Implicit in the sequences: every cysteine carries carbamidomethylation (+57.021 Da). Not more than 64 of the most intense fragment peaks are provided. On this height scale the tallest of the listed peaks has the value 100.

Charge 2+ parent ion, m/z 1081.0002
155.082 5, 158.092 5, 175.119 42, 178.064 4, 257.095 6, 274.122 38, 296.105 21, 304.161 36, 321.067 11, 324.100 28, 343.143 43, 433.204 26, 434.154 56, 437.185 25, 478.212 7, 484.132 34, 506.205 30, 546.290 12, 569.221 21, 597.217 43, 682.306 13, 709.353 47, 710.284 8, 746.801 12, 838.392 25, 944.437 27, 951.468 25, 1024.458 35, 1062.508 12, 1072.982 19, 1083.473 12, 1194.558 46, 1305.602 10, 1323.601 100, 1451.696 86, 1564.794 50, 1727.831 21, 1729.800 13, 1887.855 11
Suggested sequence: ICCYLKEDQLEYLEER, 99%
Precursor error: -0.4 ppm | Intensity explained: 84% | Backbone bonds with an ion: 14 of 15 | Precursor neutral mass: 2159.986 Da
Peak identities:
y(1)-NH3: 158.092
y(1): 175.119
b(2): 274.122
internal CY-CO: 296.105
y(2): 304.161
internal CC: 321.067
internal CY: 324.100
y(3): 433.204
b(3): 434.154
internal CYL: 437.185
internal CCY: 484.132
y(4): 546.290
a(4): 569.221
b(4): 597.217
y(5): 709.353
b(6): 838.392
y(14)(2+): 944.437
y(7): 951.468
y(15)(2+): 1024.458
y(8)-NH3: 1062.508
y(9): 1194.558
b(10)-H2O: 1305.602
b(10): 1323.601
y(11): 1451.696
y(12): 1564.794
y(13): 1727.831
y(14): 1887.855

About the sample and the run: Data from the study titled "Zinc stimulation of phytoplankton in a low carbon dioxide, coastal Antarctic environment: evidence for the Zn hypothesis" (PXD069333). Shipboard incubation experiments with natural coastal Antarctic phytoplankton communities tested whether zinc, iron and vitamin B12 limit growth. Seawater was amended with iron, zinc, B12, combinations, or the iron chelator desferrioxamine B, and the biomass was analysed by metaproteomics to detect zinc and iron stress proteins. Digested with trypsin. Source instrument: Orbitrap Fusion.